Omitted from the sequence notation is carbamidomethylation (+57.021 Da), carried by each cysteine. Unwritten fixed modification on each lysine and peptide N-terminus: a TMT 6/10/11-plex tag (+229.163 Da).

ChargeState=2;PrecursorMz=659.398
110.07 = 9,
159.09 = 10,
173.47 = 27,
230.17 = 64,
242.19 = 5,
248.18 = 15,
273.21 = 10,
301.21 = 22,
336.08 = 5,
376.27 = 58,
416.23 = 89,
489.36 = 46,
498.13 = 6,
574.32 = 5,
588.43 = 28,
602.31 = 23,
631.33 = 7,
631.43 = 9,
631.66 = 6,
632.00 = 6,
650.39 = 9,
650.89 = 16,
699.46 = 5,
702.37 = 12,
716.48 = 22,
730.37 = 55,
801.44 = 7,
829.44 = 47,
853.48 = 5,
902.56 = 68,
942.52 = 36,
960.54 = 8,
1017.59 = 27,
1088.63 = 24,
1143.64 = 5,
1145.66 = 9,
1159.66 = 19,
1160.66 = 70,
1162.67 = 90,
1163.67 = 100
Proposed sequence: ADWQVLK
Confidence: 99%
Mods: only the fixed ones
Molecular formula: C56[13C]8H102N12[15N]2O15
Theoretical neutral mass: 1316.7858 Da
Bond coverage: 6 of 6
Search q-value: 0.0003
Source protein: Protein transport protein SEC31 (CTHT_0002660, G0RZE3)
Location: 446-452
Taxon: Chaetomium thermophilum
Observed mass: 1316.781 Da
Order taken from the database: none
What each peak is:
159.09,imm(W)
230.17,tag ion
273.21,a1
301.21,b1
376.27,y1
416.23,b2
489.36,y2
574.32,a3
588.43,y3
602.31,b3
650.39,parent-H2O++
650.89,parent-NH3++
699.46,y4-NH3
702.37,a4
716.48,y4
730.37,b4
801.44,a5
829.44,b5
902.56,y5
942.52,b6
1017.59,y6

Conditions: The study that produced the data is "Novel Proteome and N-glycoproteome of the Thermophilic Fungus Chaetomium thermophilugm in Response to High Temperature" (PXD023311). The sample is from Thermochaetoides thermophila. Sample conditions: strain: CGMCC 3.17990; material: mycelium; medium: CCM medium; time: 3 days growth; temperature: 30, 50 and 55 °C mixed in one TMT set; fraction: 11. The proteins had been digested by trypsin. Fragmentation: HCD; instrument: Q Exactive Plus.